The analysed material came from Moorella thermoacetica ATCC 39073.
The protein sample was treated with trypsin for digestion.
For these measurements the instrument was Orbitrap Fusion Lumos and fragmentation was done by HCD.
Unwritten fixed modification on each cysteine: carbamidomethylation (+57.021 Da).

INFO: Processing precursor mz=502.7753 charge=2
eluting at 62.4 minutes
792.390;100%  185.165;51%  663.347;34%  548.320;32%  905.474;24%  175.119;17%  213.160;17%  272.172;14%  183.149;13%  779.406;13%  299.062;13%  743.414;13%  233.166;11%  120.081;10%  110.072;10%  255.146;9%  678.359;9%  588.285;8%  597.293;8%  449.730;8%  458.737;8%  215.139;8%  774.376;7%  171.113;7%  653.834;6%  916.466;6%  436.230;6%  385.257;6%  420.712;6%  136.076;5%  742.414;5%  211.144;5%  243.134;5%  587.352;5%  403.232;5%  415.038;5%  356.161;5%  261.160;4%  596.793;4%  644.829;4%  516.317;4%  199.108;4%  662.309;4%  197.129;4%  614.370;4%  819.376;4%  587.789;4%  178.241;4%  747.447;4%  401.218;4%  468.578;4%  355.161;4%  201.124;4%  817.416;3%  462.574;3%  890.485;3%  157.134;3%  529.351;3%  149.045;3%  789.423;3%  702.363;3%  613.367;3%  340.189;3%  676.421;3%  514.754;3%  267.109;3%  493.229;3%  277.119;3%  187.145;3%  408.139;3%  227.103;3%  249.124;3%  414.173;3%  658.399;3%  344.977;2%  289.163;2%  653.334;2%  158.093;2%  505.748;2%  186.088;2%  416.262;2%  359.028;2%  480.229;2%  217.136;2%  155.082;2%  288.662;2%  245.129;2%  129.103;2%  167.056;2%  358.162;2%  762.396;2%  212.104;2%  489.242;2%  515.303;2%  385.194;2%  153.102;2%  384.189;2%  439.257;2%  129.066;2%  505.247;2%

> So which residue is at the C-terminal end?
The residue is arginine (R).

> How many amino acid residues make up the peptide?
Number of residues: 8.

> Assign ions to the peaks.
mz,ion
175.12,y1
272.17,y2
385.26,y3
548.32,y4
663.35,y5
792.39,y6
905.47,y7
213.16,b2
158.09,y1-NH3
255.15,y2-NH3
774.38,y6-H2O
185.17,a2
183.15,LP-CO internal
211.14,LP internal
215.14,LE-CO internal
243.13,LE internal
358.16,LED internal
408.14,EDY internal
136.08,imm(Y)

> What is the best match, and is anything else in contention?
{"VLEDYLPR": 0.99}
Another precursor seems to contribute: TPIFEHTELFNR, 3+, precursor 501.92. Ions: b2 199.11, y2 289.16, y3 436.23, y5 678.36, y6 779.41, y7 916.47